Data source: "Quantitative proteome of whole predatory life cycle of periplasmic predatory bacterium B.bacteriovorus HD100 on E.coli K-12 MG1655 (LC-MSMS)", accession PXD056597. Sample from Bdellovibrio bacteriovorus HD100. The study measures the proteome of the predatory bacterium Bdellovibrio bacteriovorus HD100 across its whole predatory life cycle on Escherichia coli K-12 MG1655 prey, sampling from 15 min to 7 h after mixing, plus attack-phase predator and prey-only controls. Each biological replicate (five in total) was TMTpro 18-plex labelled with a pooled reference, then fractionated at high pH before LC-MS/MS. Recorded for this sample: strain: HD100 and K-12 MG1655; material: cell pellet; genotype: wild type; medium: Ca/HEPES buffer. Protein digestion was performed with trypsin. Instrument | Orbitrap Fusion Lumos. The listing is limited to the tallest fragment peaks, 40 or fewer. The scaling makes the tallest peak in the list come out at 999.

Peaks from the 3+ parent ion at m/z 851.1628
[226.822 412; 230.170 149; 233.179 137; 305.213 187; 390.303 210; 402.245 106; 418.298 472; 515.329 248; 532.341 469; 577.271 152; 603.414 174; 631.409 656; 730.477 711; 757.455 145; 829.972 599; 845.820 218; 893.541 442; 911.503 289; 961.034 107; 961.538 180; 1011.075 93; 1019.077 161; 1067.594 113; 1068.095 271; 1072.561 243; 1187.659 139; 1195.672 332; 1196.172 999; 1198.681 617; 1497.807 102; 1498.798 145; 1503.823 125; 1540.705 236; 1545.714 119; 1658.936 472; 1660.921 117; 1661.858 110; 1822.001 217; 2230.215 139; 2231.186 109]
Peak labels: 402.245 -> y3 | 515.329 -> y4 | 757.455 -> y6 | 1072.561 -> y9 | 1658.936 -> y12 | 829.972 -> y12^2 | 1822.001 -> y13 | 911.503 -> y13^2 | 961.034 -> y14^2 | 1067.594 -> y16^2 | 418.298 -> b1 | 532.341 -> b2 | 631.409 -> b3 | 730.477 -> b4 | 893.541 -> b5 | 1019.077 -> b13^2 | 390.303 -> a1 | 603.414 -> a3 | 305.213 -> tag ion | 961.538 -> y14^2+i | 1068.095 -> y16^2+i
Sequence: (tmtpro)-INVVYPGK(tmtpro)GEELEILNR (prob. 99%)
Monoisotopic mass: 2550.4667 Da
Share of listed intensity explained: 59%
Bonds covered: 9 of 16
Protein: Putative Mg chelatase (Bd2797, Q6MJI0)
Location: 202-218
Organism: Bdellovibrio bacteriovorus